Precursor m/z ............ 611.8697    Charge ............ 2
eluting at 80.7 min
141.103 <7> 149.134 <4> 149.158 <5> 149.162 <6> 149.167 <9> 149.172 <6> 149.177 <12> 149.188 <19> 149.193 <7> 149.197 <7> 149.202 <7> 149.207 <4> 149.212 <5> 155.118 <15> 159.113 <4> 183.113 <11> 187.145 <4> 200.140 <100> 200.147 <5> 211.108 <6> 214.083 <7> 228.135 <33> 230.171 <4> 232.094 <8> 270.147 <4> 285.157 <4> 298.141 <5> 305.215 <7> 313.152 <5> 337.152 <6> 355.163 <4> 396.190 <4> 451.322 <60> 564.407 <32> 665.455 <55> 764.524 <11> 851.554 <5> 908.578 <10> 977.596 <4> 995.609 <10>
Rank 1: NISGSVTLK[TMTpro] - very high
Modifications: a TMTpro tag on K9; Theoretical neutral mass: 1221.7253 Da; Precursor mass error: -0.4 ppm; Intensity explained: 69%; Backbone bonds with an ion: 7 of 8; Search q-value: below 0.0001; Protein's organism: Mus musculus; Stretches of unproven order: N1-I2
Assignments: 200.140: a2, 211.108: b2-NH3, 214.083: SGS-H2O internal, 228.135: b2, 232.094: SGS internal, 298.141: b3-NH3, 305.215: cleaved tag, 355.163: b4-NH3, 451.322: y1, 564.407: y2, 665.455: y3, 764.524: y4, 851.554: y5, 908.578: y6, 977.596: y7-H2O, 995.609: y7

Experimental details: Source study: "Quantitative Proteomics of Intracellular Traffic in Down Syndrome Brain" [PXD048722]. Sample from Mus musculus. Digestion protease: trypsin. Instrument: Orbitrap Fusion.